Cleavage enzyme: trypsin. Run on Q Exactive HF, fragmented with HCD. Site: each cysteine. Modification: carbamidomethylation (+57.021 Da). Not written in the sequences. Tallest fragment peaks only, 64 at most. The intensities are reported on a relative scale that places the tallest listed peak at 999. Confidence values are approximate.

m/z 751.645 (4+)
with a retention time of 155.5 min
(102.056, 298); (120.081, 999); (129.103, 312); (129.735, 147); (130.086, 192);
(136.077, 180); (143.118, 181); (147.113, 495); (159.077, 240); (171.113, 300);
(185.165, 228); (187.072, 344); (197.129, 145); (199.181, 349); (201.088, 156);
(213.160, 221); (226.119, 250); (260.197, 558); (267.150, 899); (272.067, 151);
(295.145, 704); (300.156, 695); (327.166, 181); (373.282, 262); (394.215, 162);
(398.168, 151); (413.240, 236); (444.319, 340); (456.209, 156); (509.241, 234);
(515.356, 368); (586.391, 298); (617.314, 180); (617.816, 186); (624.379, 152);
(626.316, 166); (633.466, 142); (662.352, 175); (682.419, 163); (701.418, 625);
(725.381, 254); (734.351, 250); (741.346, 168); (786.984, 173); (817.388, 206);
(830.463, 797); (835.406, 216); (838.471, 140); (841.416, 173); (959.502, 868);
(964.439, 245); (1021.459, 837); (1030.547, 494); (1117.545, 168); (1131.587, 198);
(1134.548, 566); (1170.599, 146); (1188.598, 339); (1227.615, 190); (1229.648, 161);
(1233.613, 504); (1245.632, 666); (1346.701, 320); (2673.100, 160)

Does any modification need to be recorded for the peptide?
Modifications to report: none.

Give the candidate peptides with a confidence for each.
1. FFVDPQTEGIVLIGEIGGTAEEDAAALIK (high)

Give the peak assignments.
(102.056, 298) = E immonium; (120.081, 999) = F immonium; (129.103, 312) = y1-H2O; (129.735, 147) = ?; (130.086, 192) = y1-NH3;
(136.077, 180) = ?; (143.118, 181) = int GI-CO; (147.113, 495) = y1; (159.077, 240) = int GT; (171.113, 300) = int GI;
(185.165, 228) = int IV-CO; (187.072, 344) = int EG; (197.129, 145) = ?; (199.181, 349) = ?; (201.088, 156) = int AE;
(213.160, 221) = int IV; (226.119, 250) = int PQ; (260.197, 558) = y2; (267.150, 899) = a2; (272.067, 151) = ?;
(295.145, 704) = b2; (300.156, 695) = int EGI; (327.166, 181) = int PQT; (373.282, 262) = y3; (394.215, 162) = b3;
(398.168, 151) = ?; (413.240, 236) = int LIGE; (444.319, 340) = y4; (456.209, 156) = int PQTE; (509.241, 234) = b4;
(515.356, 368) = y5; (586.391, 298) = y6; (617.314, 180) = ?; (617.816, 186) = ?; (624.379, 152) = ?;
(626.316, 166) = int PQTEGI; (633.466, 142) = ?; (662.352, 175) = ?; (682.419, 163) = ?; (701.418, 625) = y7;
(725.381, 254) = ?; (734.351, 250) = b6; (741.346, 168) = ?; (786.984, 173) = ?; (817.388, 206) = b7-H2O;
(830.463, 797) = y8; (835.406, 216) = b7; (838.471, 140) = ?; (841.416, 173) = ?; (959.502, 868) = y9;
(964.439, 245) = b8; (1021.459, 837) = b9; (1030.547, 494) = y10; (1117.545, 168) = ?; (1131.587, 198) = y11;
(1134.548, 566) = b10; (1170.599, 146) = y12-H2O; (1188.598, 339) = y12; (1227.615, 190) = y13-H2O; (1229.648, 161) = ?;
(1233.613, 504) = b11; (1245.632, 666) = y13; (1346.701, 320) = b12; (2673.100, 160) = ?

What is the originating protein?
Succinate--CoA ligase [ADP-forming] subunit alpha-1, mitochondrial (At5g08300, P68209, Arabidopsis thaliana), residues 245 to 273 (shared; other genes: 3).

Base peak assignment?
Peak at m/z 120.081, assigned F immonium: the immonium ion of phenylalanine.

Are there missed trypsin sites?
None were missed.

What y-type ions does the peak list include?
y1, y2, y3, y4, y5, y6, y7, y8, y9, y10, y11, y12 and y13.